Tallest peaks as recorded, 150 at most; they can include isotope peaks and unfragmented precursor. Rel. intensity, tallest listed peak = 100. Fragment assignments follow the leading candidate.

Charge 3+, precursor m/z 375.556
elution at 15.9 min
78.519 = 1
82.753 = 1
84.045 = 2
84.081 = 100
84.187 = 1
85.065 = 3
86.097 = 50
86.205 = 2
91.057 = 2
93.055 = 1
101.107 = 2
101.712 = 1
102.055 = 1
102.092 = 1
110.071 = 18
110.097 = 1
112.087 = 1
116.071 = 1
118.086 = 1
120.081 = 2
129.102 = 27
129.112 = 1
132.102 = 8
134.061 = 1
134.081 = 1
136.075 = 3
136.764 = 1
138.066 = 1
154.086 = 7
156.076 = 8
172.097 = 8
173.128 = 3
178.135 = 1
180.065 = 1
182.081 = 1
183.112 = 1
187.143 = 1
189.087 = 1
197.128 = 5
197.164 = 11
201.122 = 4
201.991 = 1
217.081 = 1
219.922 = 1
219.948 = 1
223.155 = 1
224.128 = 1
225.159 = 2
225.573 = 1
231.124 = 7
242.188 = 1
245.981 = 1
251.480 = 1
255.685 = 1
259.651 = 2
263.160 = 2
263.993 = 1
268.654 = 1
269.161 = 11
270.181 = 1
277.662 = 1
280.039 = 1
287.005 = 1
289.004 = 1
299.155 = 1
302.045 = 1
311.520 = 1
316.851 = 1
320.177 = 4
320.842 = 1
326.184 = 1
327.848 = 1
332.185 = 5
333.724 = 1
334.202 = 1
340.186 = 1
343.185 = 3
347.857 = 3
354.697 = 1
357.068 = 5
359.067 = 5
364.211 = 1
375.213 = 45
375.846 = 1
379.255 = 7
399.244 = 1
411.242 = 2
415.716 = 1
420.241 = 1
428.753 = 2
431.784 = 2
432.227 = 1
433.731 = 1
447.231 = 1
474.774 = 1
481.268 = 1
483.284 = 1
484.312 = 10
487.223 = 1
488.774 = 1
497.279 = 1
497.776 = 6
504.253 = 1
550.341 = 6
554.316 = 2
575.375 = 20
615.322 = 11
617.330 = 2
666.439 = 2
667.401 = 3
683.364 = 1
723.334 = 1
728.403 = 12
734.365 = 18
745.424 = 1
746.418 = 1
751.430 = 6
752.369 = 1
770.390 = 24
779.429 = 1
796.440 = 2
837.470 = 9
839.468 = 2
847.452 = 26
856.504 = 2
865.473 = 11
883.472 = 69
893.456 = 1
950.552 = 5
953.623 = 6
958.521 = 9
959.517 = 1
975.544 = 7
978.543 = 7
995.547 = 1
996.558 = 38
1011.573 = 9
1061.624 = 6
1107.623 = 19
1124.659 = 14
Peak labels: 132.102 (y1 +L) | 269.161 (y2 +H) | 667.401 (y5 +NRK) | 334.202 (y5²⁺) | 796.440 (y6 +E) | 883.472 (y7 +S) | 996.558 (y8 +I) | 242.188 (b2 +KI) | 728.403 (b6) | 856.504 (b7 +K) | 428.753 (b7²⁺) | 497.279 (b8²⁺ +H) | 433.731 (y7-NH3²⁺) | 978.543 (y8-H2O) | 225.159 (b2-NH3) | 839.468 (b7-NH3) | 420.241 (b7-NH3²⁺) | 975.544 (b8-H2O) | 488.774 (b8-NH3²⁺) | 101.107 (a1) | 1124.659 (prec) | 399.244 (internal-NRK) | 487.223 (internal-SENR) | 84.045 (E-H2O immonium) | 84.081 (K-NH3 immonium) | 86.097 (L/I immonium) | 102.055 (E immonium) | 110.071 (H immonium) | 112.087 (R-NH3 immonium) | 129.112 (R immonium)
Likeliest peptide: KISENRKHL (almost certain)
Modified residues: none | Theoretical neutral mass: 1123.6462 Da | Share of listed intensity explained: 45% | Backbone bonds with an ion: 7 of 8 | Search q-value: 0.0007 | Protein match: CCR4-NOT transcription complex subunit 4 (CNOT4, O95628) | Position in protein: 92-100 | Organism: Homo sapiens | Neutral mass: 1123.646 Da

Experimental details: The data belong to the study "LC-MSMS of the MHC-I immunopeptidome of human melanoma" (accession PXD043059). The sample was prepared from Homo sapiens. Experimental condition: extract: MHC class I immunoprecipitated peptides. Enzyme: none (no digestion step). Instrument: orbitrap.